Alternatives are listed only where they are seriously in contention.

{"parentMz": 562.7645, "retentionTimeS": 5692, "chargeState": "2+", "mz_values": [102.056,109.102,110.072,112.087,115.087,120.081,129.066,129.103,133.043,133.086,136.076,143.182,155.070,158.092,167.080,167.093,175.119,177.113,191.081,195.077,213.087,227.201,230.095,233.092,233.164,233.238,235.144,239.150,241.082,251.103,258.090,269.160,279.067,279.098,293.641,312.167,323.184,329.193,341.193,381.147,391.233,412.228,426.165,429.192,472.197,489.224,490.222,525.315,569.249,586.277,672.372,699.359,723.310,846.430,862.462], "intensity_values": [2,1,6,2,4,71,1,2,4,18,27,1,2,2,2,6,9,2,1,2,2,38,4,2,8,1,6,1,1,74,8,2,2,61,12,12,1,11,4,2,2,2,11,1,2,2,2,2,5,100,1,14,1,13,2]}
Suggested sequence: DYFIPC(cam)PGR
Chance of being right: 0.99
Modified residues: carbamidomethylation on C6
Molecular formula: C51H73N13O14S
Theoretical neutral mass: 1123.5121 Da
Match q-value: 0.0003
Order not fixed by the main ion series: D1-Y2, P7-G8
Matched peaks: 112.087 (Imm-R-NH3), 120.081 (Imm-F), 133.043 (Imm-C(cam)), 136.076 (Imm-Y), 158.092 (y1-NH3), 175.119 (y1), 230.095 (internal PC(cam)-CO), 251.103 (a2), 258.090 (internal PC(cam)), 279.098 (b2), 293.641 (y5²⁺), 312.167 (y3-NH3), 329.193 (y3), 426.165 (b3), 472.197 (y4-NH3), 489.224 (y4), 569.249 (y5-NH3), 586.277 (y5), 699.359 (y6), 846.430 (y7)

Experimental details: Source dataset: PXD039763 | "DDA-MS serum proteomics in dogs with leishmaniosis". In terms of species, the sample is from Canis lupus familiaris. Pooled serum digested with trypsin, optionally ProteoMiner-enriched or SCX-fractionated (100, 200, 400 mM NH4HCO3); iRT peptides added; nanoLC 120 min gradient, Q Exactive Plus DDA Top10. Sample conditions: material: serum; extract: SCX elution 100 mM NH4HCO3. Protease for the digest: trypsin.